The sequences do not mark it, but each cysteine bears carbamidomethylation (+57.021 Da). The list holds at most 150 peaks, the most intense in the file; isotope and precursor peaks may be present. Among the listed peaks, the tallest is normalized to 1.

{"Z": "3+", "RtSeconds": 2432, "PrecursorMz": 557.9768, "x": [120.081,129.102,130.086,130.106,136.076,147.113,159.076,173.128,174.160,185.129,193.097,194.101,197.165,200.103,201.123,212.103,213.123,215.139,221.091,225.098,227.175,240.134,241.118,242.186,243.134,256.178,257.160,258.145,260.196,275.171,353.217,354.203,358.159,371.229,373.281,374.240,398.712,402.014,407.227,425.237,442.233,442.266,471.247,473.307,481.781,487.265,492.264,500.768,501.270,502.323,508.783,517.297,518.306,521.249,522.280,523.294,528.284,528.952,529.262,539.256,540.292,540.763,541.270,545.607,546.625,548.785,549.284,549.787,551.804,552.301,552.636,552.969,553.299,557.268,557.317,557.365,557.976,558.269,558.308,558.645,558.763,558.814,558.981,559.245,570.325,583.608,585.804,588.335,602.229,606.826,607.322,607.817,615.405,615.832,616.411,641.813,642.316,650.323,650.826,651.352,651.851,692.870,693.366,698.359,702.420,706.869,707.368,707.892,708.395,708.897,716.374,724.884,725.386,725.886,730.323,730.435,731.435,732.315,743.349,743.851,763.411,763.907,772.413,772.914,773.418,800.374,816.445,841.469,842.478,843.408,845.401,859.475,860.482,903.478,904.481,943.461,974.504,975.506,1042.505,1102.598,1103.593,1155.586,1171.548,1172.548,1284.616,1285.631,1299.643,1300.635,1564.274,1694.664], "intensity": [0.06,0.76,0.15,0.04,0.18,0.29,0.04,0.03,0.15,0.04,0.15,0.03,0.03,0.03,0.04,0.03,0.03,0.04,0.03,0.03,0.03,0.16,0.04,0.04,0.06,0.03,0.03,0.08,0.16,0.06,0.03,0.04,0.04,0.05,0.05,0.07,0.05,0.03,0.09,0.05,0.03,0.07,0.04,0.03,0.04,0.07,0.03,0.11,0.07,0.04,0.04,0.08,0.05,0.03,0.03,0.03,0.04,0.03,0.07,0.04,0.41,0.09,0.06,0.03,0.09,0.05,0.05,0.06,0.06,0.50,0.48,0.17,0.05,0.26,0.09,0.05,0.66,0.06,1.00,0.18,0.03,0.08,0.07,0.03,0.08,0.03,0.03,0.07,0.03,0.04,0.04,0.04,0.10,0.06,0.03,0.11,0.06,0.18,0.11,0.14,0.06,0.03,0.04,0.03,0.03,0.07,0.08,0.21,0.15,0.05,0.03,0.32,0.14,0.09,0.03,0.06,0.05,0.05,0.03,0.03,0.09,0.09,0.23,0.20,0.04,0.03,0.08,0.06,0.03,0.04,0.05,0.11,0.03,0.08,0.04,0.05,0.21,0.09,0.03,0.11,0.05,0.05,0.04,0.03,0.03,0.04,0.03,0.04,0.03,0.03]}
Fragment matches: 147.11 (y1 +K); 260.20 (y2 +L); 373.28 (y3 +I); 502.32 (y4 +E); 615.41 (y5 +L); 730.44 (y6 +D); 859.48 (y7 +E); 974.50 (y8 +D); 1102.60 (y9 +K); 551.80 (y9++); 615.83 (y10++ +Q); 651.35 (y11++ +A); 707.89 (y12++ +L); 772.41 (y13++ +E); 258.15 (b2 +KE); 371.23 (b3 +L); 442.27 (b4 +A); 570.33 (b5 +Q); 407.23 (b7++ +KD); 529.26 (b9++ +ED); 585.80 (b10++ +L); 1299.64 (b11 +E); 650.32 (b11++); 706.87 (b12++ +I); 763.41 (b13++ +L); 129.10 (y1-H2O); 130.09 (y1-NH3); 242.19 (y2-H2O); 841.47 (y7-H2O); 606.83 (y10-H2O++); 607.32 (y10-NH3++); 763.91 (y13-NH3++); 240.13 (b2-H2O); 241.12 (b2-NH3); 353.22 (b3-H2O); 354.20 (b3-NH3); 425.24 (b4-NH3); 213.12 (b4-NH3++); 398.71 (b7-NH3++); 641.81 (b11-NH3++); 698.36 (b12-NH3++); 552.30 (p-NH3+++); 557.98 (p+++); 185.13 (internal LA); 200.10 (internal AQ); 215.14 (internal EL-CO); 227.18 (internal IL); 243.13 (internal EL); 257.16 (internal QK); 358.16 (internal EDL); 442.23 (internal ELAQ); 471.25 (internal DLEI); 130.11 (y1-H2O isotope); 552.64 (p-NH3+++ isotope); 552.97 (p-NH3+++ 2nd isotope); 553.30 (p-NH3+++ 3rd isotope); 558.31 (p+++ isotope); 558.65 (p+++ 2nd isotope); 558.98 (p+++ 3rd isotope); 616.41 (y5 isotope); 642.32 (b11-NH3++ isotope); 650.83 (b11++ isotope); 651.85 (y11++ isotope); 707.37 (b12++ isotope); 708.40 (y12++ isotope); 708.90 (y12++ 2nd isotope); 731.44 (y6 isotope); 772.91 (y13++ isotope); 773.42 (y13++ 2nd isotope); 842.48 (y7-H2O isotope); 860.48 (y7 isotope); 975.51 (y8 isotope); 1103.59 (y9 isotope); 1300.64 (b11 isotope)
Proposed sequence: KELAQKDEDLEILK
Est. probability: 0.99
Modified residues: none; Calculated mass: 1670.9091 Da; Precursor mass error: -0.3 ppm; Bonds covered: 13 of 13; From protein: Endoplasmic reticulum transmembrane protein (CAALFM_C202410WA, A0A1D8PGL1); Residues: 156-169; Organism: Candida albicans; Measured neutral mass: 1670.909 Da; Order taken from the database: none

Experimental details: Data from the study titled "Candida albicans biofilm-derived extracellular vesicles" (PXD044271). Sample source (organism): Candida albicans. Proteomic identification of proteins carried by extracellular vesicles isolated from 48-h biofilms of Candida albicans, used to study the vesicles' roles in caspofungin tolerance, biofilm detachment and proteolytic activity. The deposited run covers vesicles from strain SC5314. The digest was prepared with trypsin. Data were collected on Q Exactive HF.